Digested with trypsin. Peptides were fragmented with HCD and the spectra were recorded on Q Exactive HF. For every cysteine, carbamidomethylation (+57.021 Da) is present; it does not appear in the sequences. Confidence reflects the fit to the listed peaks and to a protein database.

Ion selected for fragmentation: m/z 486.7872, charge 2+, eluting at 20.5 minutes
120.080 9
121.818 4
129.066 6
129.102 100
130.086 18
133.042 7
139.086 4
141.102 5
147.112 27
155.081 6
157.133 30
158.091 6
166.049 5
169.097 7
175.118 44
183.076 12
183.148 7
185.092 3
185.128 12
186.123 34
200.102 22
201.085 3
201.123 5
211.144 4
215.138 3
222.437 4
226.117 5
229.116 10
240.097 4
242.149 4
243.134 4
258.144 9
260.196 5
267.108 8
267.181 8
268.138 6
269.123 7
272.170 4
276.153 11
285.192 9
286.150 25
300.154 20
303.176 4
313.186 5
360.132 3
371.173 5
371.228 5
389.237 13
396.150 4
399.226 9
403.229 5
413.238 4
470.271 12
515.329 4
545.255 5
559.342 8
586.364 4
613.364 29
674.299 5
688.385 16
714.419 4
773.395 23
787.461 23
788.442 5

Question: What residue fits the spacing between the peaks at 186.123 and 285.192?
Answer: The step is 99.069; valine (V) has residue mass 99.068 and matches it.

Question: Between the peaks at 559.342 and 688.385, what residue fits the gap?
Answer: The peaks are 129.043 apart, matching glutamate (E) with residue mass 129.043.

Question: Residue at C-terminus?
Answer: K (lysine).

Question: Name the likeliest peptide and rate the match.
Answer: GKVEAVLEK
Estimated confidence: near certain, 99%

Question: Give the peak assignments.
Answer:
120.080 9 ?
121.818 4 ?
129.066 6 ?
129.102 100 y1-H2O+
130.086 18 y1-NH3+
133.042 7 ?
139.086 4 ?
141.102 5 ?
147.112 27 y1+
155.081 6 ?
157.133 30 ?
158.091 6 ?
166.049 5 ?
169.097 7 b2-NH3+
175.118 44 ?
183.076 12 ?
183.148 7 ?
185.092 3 ?
185.128 12 ?
186.123 34 b2+
200.102 22 ?
201.085 3 ?
201.123 5 ?
211.144 4 ?
215.138 3 ?
222.437 4 ?
226.117 5 ?
229.116 10 ?
240.097 4 ?
242.149 4 ?
243.134 4 ?
258.144 9 y2-H2O+
260.196 5 ?
267.108 8 ?
267.181 8 b3-H2O+
268.138 6 ?
269.123 7 ?
272.170 4 ?
276.153 11 y2+
285.192 9 b3+
286.150 25 ?
300.154 20 VEA internal
303.176 4 ?
313.186 5 ?
360.132 3 ?
371.173 5 ?
371.228 5 y3-H2O+
389.237 13 y3+
396.150 4 ?
399.226 9 ?
403.229 5 ?
413.238 4 EAVL internal
470.271 12 ?
515.329 4 ?
545.255 5 ?
559.342 8 y5+
586.364 4 ?
613.364 29 ?
674.299 5 ?
688.385 16 y6+
714.419 4 ?
773.395 23 ?
787.461 23 ?
788.442 5 ?